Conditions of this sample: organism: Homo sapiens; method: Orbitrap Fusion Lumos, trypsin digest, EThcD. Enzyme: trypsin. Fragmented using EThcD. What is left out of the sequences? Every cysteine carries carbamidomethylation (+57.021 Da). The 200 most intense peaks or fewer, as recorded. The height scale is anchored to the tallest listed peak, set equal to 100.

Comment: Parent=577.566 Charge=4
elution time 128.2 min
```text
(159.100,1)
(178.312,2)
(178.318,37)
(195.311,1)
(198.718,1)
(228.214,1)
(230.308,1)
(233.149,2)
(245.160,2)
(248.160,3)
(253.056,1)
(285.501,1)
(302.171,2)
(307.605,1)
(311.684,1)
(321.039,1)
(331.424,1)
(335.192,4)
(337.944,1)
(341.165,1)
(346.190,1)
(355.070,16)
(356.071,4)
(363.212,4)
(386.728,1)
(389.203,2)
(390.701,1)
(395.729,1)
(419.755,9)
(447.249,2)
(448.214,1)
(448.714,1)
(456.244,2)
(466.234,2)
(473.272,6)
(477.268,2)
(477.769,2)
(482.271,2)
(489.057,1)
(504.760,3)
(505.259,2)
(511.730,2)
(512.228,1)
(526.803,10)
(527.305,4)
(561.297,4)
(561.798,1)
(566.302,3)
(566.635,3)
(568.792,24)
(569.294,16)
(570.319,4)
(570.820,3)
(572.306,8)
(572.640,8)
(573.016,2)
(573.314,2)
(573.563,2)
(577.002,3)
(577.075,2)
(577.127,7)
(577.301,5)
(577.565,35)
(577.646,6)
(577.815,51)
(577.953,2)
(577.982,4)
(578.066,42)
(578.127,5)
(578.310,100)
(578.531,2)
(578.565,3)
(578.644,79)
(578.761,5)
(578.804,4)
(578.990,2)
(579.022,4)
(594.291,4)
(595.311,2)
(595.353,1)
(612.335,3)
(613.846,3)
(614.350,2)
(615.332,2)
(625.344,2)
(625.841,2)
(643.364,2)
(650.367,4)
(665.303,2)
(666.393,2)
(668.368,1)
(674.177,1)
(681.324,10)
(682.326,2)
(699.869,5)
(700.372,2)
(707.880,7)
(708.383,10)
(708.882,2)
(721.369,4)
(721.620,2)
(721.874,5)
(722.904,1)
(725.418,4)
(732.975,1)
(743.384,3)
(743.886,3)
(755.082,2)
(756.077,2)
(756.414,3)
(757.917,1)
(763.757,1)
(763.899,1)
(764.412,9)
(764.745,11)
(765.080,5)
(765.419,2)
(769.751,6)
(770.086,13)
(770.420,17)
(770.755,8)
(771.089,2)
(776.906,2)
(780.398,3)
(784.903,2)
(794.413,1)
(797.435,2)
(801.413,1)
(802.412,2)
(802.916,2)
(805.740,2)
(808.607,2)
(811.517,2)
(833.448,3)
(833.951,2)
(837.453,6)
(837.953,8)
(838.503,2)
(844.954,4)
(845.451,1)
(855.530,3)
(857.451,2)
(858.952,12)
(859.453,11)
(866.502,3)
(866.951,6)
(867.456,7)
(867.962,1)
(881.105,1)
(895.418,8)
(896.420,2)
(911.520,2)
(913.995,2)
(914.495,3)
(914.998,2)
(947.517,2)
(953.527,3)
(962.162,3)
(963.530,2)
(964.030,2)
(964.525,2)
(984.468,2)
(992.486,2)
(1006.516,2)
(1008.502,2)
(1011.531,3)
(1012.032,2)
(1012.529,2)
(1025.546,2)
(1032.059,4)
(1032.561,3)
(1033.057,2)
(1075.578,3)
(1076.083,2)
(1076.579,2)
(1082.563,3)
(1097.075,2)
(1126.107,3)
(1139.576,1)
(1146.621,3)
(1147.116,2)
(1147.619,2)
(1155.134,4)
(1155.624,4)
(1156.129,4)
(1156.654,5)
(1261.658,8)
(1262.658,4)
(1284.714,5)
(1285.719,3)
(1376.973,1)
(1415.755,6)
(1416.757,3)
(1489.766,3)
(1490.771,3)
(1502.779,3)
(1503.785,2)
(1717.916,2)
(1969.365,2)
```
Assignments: 159.100 (z1), 447.249 (b8^2), 482.271 (c4), 504.760 (b9^2), 505.259 (b9^2+i), 577.565 (precursor^4), 577.815 (precursor^4+i), 578.066 (precursor^4+2i), 595.353 (c5), 613.846 (z10^2), 614.350 (z10^2+i), 643.364 (z5), 650.367 (y11^2), 666.393 (c6), 699.869 (z12^2), 700.372 (z12^2+i), 707.880 (y12^2), 708.383 (y12^2+i), 708.882 (y12^2+2i), 769.751 (precursor^3), 770.086 (precursor^3+i), 770.420 (precursor^3+2i), 770.755 (precursor^3+3i), 776.906 (c14^2), 780.398 (b7), 797.435 (c7), 833.448 (c15^2), 833.951 (c15^2+i), 857.451 (z15^2), 913.995 (z16^2), 914.495 (z16^2+i), 914.998 (z16^2+2i), 963.530 (z17^2), 964.030 (z17^2+i), 964.525 (z17^2+2i), 1011.531 (c18^2), 1012.032 (c18^2+i), 1012.529 (c18^2+2i), 1025.546 (c9), 1032.059 (z18^2), 1032.561 (z18^2+i), 1033.057 (z18^2+2i), 1075.578 (c19^2), 1076.083 (c19^2+i), 1076.579 (c19^2+2i), 1082.563 (c10), 1284.714 (z11+1), 1285.719 (z11+1+i)
Sequence: VEHVLAMLDGEIDLLQVEKR
Chance of being right: 99%
PTMs: none | Formula: C101H171N27O32S | Theoretical neutral mass: 2306.2304 Da | Intensity explained: 28% | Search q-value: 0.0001 | Residues the ladder does not order: V1-E2, E11-L14, Q16-E18
Another precursor seems to contribute: LNDLGVIIDVSQMSTK, charge 3, m/z 578.31; its peaks: 248.160 (y2), 335.192 (y3), 456.244 (b4), 466.234 (y4), 594.291 (y5), 612.335 (b6), 681.324 (y6), 725.418 (b7), 838.503 (b8), 895.418 (y8), 953.527 (b9), 1008.502 (y9)